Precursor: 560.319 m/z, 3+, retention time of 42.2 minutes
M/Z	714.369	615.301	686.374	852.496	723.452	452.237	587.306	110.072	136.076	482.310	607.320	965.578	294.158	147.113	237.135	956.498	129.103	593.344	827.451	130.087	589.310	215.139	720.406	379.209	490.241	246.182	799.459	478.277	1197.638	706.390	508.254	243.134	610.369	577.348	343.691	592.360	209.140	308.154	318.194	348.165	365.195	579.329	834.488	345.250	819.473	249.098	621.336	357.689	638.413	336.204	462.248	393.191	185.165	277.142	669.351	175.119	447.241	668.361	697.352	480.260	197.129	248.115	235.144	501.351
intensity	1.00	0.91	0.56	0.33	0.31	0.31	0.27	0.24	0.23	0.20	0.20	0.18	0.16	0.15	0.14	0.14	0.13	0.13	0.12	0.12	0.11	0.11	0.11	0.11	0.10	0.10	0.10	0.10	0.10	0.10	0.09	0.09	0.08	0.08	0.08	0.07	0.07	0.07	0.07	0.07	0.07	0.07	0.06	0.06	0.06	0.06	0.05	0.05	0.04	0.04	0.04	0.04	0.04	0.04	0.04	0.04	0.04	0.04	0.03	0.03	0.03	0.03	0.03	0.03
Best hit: RHTGYVIELQHVVK
Reliability: very strong
Alternative assignments: -
PTMs: none
Chemical formula: C76H123N23O20
Calculated monoisotopic mass: 1677.9315 Da
Intensity explained: 78%
Stretches of unproven order: R1-G4
Peak annotations: {"714.37": "b6", "615.30": "b5", "686.37": "a6", "852.50": "y7", "723.45": "y6", "452.24": "b4", "587.31": "a5", "110.07": "immonium H", "136.08": "immonium Y", "482.31": "y4", "965.58": "y8", "147.11": "y1", "237.14": "internal HV", "956.50": "b8", "129.10": "y1-H2O", "593.34": "y5-NH3", "827.45": "b7", "130.09": "y1-NH3", "215.14": "internal IE-CO", "379.21": "internal LQH", "246.18": "y2", "799.46": "a7", "478.28": "internal LQHV", "1197.64": "b10", "508.25": "internal ELQH", "243.13": "internal IE", "610.37": "y5", "209.14": "internal HV-CO", "308.15": "b5²⁺", "365.20": "internal QHV", "834.49": "y7-H2O", "345.25": "y3", "357.69": "b6²⁺", "336.20": "internal HVV", "277.14": "b2-NH3"}

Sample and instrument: The sample was sourced from Homo sapiens. Fragmentation was carried out by HCD.